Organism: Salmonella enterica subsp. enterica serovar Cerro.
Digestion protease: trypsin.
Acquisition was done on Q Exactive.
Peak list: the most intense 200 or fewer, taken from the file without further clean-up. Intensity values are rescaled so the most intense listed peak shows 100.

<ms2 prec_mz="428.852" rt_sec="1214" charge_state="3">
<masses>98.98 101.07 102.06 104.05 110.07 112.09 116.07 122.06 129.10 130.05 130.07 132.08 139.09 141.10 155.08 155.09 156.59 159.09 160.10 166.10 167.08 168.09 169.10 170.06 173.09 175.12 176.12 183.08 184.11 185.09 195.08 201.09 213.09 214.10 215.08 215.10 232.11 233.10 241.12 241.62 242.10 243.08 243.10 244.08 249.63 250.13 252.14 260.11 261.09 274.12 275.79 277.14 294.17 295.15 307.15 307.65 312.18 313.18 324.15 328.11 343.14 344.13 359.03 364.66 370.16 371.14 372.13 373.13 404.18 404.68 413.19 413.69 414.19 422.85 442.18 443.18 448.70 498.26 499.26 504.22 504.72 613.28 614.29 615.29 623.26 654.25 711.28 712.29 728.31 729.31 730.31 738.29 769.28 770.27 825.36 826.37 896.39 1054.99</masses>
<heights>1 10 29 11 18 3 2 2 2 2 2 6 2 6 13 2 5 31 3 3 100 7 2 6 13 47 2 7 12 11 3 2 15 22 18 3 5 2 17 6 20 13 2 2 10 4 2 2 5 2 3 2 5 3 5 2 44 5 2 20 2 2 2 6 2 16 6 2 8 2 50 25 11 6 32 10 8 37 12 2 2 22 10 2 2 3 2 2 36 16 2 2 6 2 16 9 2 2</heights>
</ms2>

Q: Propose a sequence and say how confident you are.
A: {"QMEAPDDWHR": 0.99}

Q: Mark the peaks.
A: 101.07 a1, 102.06 imm. E, 104.05 imm. M, 110.07 imm. H, 112.09 imm. R-NH3, 141.10 internal-AP-CO, 156.59 y2^2, 159.09 imm. W, 160.10 imm. W isotope, 169.10 internal-AP, 173.09 internal-EA-CO, 175.12 y1, 176.12 y1 isotope, 183.08 internal-EA-H2O, 185.09 internal-PD-CO, 201.09 internal-EA, 213.09 internal-PD, 232.11 a2, 233.10 internal-ME-CO, 241.12 y3-NH3^2, 241.62 y3-NH3^2 isotope, 242.10 b2-H2O, 243.08 b2-NH3, 243.10 b2-H2O isotope, 244.08 b2-NH3 isotope, 249.63 y3^2, 250.13 y3^2 isotope, 260.11 b2, 261.09 internal-ME, 294.17 y2-H2O, 295.15 y2-NH3, 307.15 y4^2, 307.65 y4^2 isotope, 312.18 y2, 313.18 y2 isotope, 324.15 internal-WH, 328.11 internal-PDD, 364.66 y5^2, 371.14 b3-H2O, 404.18 y6-H2O^2, 413.19 y6^2, 413.69 y6^2 isotope, 414.19 y6^2 2nd isotope, 422.85 p-H2O^3, 442.18 b4-H2O, 443.18 b4-H2O isotope, 448.70 y7^2, 498.26 y3, 499.26 y3 isotope, 504.22 y8-H2O^2, 504.72 y8-H2O^2 isotope, 613.28 y4, 614.29 y4 isotope, 615.29 y4 2nd isotope, 654.25 b6-H2O, 711.28 y5-NH3, 712.29 y5-NH3 isotope, 728.31 y5, 729.31 y5 isotope, 730.31 y5 2nd isotope, 769.28 b7-H2O, 825.36 y6, 826.37 y6 isotope, 896.39 y7

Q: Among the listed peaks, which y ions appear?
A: y1, y2, y3, y4, y5, y6 and y7.

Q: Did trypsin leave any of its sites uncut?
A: No missed cleavages.